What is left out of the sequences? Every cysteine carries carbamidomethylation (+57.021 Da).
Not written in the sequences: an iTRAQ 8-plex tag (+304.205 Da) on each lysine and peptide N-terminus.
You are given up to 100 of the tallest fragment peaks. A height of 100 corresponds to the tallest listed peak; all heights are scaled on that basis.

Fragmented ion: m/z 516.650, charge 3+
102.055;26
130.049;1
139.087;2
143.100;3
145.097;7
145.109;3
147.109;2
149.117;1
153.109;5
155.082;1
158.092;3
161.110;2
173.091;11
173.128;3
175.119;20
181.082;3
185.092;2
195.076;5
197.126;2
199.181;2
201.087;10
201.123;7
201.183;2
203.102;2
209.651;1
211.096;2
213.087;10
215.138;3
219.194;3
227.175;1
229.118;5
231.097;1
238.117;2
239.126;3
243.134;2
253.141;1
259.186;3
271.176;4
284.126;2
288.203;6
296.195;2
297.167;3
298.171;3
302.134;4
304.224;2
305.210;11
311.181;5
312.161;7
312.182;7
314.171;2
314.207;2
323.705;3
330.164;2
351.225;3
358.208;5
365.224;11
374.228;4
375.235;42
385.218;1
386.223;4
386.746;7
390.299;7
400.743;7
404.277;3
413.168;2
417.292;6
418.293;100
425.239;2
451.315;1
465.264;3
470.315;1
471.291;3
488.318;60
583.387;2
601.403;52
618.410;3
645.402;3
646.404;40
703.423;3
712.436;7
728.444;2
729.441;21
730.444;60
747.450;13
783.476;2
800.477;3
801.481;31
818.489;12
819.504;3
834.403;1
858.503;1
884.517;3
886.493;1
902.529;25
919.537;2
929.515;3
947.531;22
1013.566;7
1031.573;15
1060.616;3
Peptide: LVETAELLSLR (99%)
Molecular formula: C62[13C]7H122N17[15N]O21; Theoretical neutral mass: 1546.9237 Da; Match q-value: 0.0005; Protein: Exocyst complex component Sec10-like alpha-helical bundle domain-containing protein (PHATRDRAFT_48959, B7G909); Residues: 132-142; Protein's organism: Phaeodactylum tricornutum
Fragment assignments: 175.12 [y1]; 288.20 [y2]; 375.24 [y3]; 488.32 [y4]; 601.40 [y5]; 730.44 [y6]; 801.48 [y7]; 902.53 [y8]; 1031.57 [y9]; 418.29 [b1]; 646.40 [b3]; 747.45 [b4]; 818.49 [b5]; 947.53 [b6]; 1060.62 [b7]; 158.09 [y1-NH3]; 271.18 [y2-NH3]; 358.21 [y3-NH3]; 471.29 [y4-NH3]; 583.39 [y5-H2O]; 712.44 [y6-H2O]; 783.48 [y7-H2O]; 884.52 [y8-H2O]; 1013.57 [y9-H2O]; 729.44 [b4-H2O]; 800.48 [b5-H2O]; 929.52 [b6-H2O]; 390.30 [a1]; 618.41 [a3]; 919.54 [a6]; 145.10 [internal-TA-CO]; 155.08 [internal-TA-H2O]; 173.09 [internal-TA]; 173.13 [internal-LS-CO]; 199.18 [internal-LL-CO]; 201.09 [internal-AE]; 201.12 [internal-LS]; 203.10 [internal-ET-CO]; 213.09 [internal-ET-H2O]; 215.14 [internal-EL-CO]; 227.18 [internal-LL]; 229.12 [internal-VE]; 231.10 [internal-ET]; 243.13 [internal-EL]; 284.13 [internal-ETA-H2O]; 296.20 [internal-LLS-H2O]; 302.13 [internal-ETA]; 314.17 [internal-AEL]; 314.21 [internal-LLS]; 330.16 [internal-VET]; 102.06 [imm(E)]; 305.21 [intact tag]

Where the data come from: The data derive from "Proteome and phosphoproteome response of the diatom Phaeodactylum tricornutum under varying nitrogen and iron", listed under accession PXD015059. Species of origin: Phaeodactylum tricornutum. Cleavage enzyme: trypsin. The peptides were measured on LTQ Orbitrap Velos.